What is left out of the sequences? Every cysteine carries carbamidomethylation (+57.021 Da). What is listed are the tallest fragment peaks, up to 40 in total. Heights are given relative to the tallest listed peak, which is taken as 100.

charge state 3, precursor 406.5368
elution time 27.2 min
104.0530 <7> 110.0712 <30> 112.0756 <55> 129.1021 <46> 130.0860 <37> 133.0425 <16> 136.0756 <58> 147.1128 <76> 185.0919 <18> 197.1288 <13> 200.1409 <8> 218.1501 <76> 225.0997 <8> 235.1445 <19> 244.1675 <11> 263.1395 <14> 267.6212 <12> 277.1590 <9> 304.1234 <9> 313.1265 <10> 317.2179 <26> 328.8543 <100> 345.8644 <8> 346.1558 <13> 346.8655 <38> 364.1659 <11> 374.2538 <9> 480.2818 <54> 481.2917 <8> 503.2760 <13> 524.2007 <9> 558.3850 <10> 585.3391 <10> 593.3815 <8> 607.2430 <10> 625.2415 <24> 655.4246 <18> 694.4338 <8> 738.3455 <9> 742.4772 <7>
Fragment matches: imm(H) (110.0712), a1+ (112.0756), y1-H2O+ (129.1021), y1-NH3+ (130.0860), imm(C(cam)) (133.0425), imm(Y) (136.0756), y1+ (147.1128), y2-H2O+ (200.1409), y2+ (218.1501), int SH (225.0997), int YV-CO (235.1445), int YV (263.1395), b5-H2O++ (304.1234), b5++ (313.1265), y3+ (317.2179), b3-H2O+ (346.1558), b3+ (364.1659), y4+ (480.2818), b4+ (524.2007), b5+ (625.2415)
Best hit: [+42.0106]-PSHCTIYVAK (near certain, 99%)
Modifications: acetylation on the N-terminus
Elemental formula: C54H84N14O16S
Precursor error: -2.0 ppm
Intensity explained: 65%
Backbone bonds with an ion: 7 of 9
Protein's organism: Homo sapiens
Precursor neutral mass: 1216.589 Da

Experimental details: The origin of the sample is Homo sapiens. Cleavage enzyme: trypsin. Fragmentation by HCD.